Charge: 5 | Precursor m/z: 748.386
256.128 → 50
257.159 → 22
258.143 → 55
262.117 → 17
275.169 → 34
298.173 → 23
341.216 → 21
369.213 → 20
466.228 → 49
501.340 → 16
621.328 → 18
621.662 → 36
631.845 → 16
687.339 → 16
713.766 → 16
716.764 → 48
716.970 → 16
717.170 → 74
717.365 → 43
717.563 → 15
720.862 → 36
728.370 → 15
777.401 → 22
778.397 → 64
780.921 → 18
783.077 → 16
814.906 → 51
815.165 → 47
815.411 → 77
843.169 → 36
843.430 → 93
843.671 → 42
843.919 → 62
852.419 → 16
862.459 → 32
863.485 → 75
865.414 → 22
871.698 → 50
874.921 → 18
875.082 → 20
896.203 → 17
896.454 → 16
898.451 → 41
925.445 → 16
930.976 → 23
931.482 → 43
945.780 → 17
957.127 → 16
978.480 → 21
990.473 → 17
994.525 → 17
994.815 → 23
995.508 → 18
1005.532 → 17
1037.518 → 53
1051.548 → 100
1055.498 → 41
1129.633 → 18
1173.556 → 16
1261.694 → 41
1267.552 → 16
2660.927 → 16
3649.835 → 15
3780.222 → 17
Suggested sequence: TGPLNFVTC(cam)MRETLEKHYGNKPIGMGGTFIIQK [90%]
Molecular formula: C166H265N45O47S3; Intensity explained: 35%; From protein: Ester hydrolase C11orf54 (C11orf54, Q9H0W9); Protein positions: 179-211; Order not fixed by the main ion series: T1-G2, N5-C9, M10-K16, G19-K21, P22-I23, G26-F29, Q32-K33
Assignments: 256.128 (b3), 257.159 (y2-H2O), 258.143 (y2-NH3), 275.169 (y2), 341.216 (a4), 369.213 (b4), 466.228 (b5-NH3), 501.340 (y4), 716.764 (y31^5), 716.970 (y31^5+i), 780.921 (y15^2), 862.459 (y16^2), 863.485 (y8), 896.454 (b23^3), 930.976 (y17^2), 931.482 (y17^2+i), 990.473 (b9), 994.525 (y9), 1051.548 (y10), 1261.694 (y12)

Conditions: The biological material was derived from Homo sapiens. Conditions of this sample: material: urine; method: MStern blot, Q Exactive, 75 min gradient, DDA. Digest: trypsin. The fragmentation method was HCD.